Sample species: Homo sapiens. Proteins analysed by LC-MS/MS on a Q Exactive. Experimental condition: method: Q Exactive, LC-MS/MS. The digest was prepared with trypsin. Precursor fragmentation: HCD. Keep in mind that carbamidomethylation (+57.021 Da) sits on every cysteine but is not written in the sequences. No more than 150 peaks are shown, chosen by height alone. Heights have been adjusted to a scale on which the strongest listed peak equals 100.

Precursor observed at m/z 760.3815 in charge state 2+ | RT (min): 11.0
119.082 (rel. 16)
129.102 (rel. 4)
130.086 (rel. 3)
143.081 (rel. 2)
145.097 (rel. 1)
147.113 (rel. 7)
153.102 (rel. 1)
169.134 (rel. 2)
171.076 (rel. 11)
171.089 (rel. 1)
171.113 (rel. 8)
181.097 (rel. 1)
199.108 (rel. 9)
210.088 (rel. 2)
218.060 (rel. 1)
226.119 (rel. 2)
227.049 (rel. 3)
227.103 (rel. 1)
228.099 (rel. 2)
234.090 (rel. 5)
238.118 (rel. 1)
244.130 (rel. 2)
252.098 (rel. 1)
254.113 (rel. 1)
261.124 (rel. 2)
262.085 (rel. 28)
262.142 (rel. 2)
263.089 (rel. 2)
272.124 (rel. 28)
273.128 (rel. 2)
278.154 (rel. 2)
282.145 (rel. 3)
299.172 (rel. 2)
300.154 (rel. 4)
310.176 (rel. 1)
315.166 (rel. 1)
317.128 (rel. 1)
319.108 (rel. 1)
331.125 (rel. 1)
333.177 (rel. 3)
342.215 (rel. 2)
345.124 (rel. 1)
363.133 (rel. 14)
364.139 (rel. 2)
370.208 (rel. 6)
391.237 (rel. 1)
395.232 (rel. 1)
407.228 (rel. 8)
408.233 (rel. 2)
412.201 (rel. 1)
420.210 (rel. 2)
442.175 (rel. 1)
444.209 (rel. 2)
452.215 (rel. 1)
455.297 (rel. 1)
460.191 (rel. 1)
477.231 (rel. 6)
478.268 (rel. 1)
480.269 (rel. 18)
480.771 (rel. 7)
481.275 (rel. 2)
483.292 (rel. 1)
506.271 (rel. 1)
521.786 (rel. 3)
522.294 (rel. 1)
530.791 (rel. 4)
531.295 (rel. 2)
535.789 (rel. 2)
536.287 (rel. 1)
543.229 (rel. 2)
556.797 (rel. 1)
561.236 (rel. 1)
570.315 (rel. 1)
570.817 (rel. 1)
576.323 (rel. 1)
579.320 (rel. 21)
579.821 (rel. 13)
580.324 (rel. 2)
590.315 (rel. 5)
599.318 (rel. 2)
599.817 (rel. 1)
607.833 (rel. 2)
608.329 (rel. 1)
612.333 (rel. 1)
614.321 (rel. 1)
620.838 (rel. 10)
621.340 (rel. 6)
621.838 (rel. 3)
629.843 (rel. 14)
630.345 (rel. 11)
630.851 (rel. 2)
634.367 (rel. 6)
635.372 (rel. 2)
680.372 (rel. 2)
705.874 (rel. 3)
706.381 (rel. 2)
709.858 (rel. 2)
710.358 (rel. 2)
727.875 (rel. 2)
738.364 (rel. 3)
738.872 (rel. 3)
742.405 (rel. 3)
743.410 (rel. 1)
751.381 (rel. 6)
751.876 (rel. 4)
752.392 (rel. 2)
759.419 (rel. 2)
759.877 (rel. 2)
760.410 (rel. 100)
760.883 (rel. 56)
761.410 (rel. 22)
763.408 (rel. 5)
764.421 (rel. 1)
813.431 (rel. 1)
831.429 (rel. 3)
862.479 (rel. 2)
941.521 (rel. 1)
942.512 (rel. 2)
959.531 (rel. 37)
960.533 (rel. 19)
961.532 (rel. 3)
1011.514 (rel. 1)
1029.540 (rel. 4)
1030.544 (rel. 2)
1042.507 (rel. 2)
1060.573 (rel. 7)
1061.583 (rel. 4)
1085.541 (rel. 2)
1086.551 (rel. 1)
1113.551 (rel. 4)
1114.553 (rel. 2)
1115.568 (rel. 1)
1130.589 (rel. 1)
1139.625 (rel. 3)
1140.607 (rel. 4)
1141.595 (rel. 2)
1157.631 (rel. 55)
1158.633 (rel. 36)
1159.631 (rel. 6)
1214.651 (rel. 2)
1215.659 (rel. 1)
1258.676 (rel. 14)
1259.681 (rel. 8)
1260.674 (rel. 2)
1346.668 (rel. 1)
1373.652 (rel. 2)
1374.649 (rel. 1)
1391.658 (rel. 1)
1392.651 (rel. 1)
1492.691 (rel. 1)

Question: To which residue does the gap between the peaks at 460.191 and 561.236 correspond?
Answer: Spacing 101.045 -> threonine (T), residue mass 101.048.

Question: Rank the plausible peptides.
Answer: TCTPTPVERAPYK
ID confidence: 99%
Could also be: -

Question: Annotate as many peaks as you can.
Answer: 1157.631 y10; 959.531 y8; 1158.633 y10 isotope; 262.085 b2; 579.320 y10^2; 960.533 y8 isotope; 480.269 y8^2; 363.133 b3; 629.843 y11^2; 1258.676 y11; 579.821 y10^2 isotope; 630.345 y11^2 isotope; 620.838 y11-H2O^2; 199.108 int. TP; 1259.681 y11 isotope; 171.113 int. TP-CO; 407.228 y3; 1060.573 y9; 480.771 y8^2 isotope; 147.113 y1; 621.340 y11-H2O^2 isotope; 634.367 y5; 751.381 parent-H2O^2; 1159.631 y10 2nd isotope; 234.090 a2; 763.408 y6; 1140.607 y10-NH3; 530.791 y9^2; 1061.583 y9 isotope; 751.876 parent-H2O^2 isotope; 129.102 y1-H2O; 300.154 int. TPT; 521.786 y9-H2O^2; 1139.625 y10-H2O; 621.838 y11-H2O^2 2nd isotope; 282.145 int. TPT-H2O; 130.086 y1-NH3; 961.532 y8 2nd isotope; 710.358 y12^2 isotope; 580.324 y10^2 2nd isotope; 942.512 y8-NH3; 1042.507 b9; 263.089 b2 isotope; 862.479 y7; 630.851 y11^2 2nd isotope; 261.124 int. PY; 635.372 y5 isotope; 709.858 y12^2; 364.139 b3 isotope; 680.372 int. PTPVER; 481.275 y8^2 2nd isotope; 1373.652 b12; 408.233 y3 isotope; 531.295 y9^2 isotope; 1260.674 y11 2nd isotope; 1374.649 b12 isotope; 310.176 y2; 570.817 y10-H2O^2 isotope; 478.268 y4; 345.124 b3-H2O; 570.315 y10-H2O^2; 181.097 int. TP-H2O; 941.521 y8-H2O; 442.175 b4-H2O; 561.236 b5; 460.191 b4

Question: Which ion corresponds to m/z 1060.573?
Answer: m/z 1060.573 is identified as y9, representing the last 9 residues (TPVERAPYK), charge 1+.

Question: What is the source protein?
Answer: Dihydropyrimidinase (DPYS, Q14117), residues 482 to 494.

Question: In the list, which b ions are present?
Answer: b2, b3, b4, b5, b9 and b12.